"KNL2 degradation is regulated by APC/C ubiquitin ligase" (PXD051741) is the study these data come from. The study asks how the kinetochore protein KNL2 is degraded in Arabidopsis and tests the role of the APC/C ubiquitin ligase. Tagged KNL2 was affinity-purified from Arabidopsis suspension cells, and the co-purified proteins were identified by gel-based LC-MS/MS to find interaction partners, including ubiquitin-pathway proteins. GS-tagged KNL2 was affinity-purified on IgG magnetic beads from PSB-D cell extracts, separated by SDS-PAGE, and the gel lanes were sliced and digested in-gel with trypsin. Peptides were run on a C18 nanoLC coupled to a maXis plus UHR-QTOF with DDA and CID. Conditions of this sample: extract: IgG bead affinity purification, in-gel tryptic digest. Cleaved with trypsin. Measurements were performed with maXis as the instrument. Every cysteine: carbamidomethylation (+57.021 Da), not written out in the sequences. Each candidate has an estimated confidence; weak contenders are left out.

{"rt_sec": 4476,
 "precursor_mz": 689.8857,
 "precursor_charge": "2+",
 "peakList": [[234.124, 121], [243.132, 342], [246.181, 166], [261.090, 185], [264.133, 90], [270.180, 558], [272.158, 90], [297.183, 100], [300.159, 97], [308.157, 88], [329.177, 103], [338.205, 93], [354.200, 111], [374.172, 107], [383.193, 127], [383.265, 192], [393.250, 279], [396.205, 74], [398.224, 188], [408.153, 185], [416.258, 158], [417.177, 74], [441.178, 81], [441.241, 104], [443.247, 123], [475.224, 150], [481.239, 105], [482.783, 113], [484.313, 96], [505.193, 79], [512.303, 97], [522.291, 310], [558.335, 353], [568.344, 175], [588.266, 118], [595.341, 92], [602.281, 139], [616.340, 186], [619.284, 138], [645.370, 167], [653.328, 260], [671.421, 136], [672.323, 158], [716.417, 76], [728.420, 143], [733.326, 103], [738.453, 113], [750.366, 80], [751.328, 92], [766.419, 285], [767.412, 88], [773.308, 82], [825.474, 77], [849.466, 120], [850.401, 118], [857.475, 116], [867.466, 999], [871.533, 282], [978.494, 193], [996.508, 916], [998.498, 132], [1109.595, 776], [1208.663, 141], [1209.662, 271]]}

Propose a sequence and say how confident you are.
{"GIVLETLMEFVK": "secure"}

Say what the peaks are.
246.181 is y2, 393.250 is y3, 522.291 is y4, 653.328 is y5, 766.419 is y6, 867.466 is y7, 996.508 is y8, 1109.595 is y9, 1208.663 is y10, 270.180 is b3, 383.265 is b4, 512.303 is b5, 857.475 is b8, 849.466 is y7-H2O, 978.494 is y8-H2O, 595.341 is b6-H2O, 484.313 is a5, 243.132 is LE internal, 261.090 is ME internal, 374.172 is LME internal, 443.247 is VLET internal, 475.224 is ETLM internal

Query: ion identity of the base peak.
It is y7 at m/z 867.466: the last 7 residues (TLMEFVK), charge 1+.

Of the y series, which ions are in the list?
y2, y3, y4, y5, y6, y7, y8, y9 and y10.

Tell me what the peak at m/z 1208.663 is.
m/z: 1208.663 | Ion: y10 | Description: the last 10 residues (VLETLMEFVK), charge 1+

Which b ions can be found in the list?
b3, b4, b5 and b8.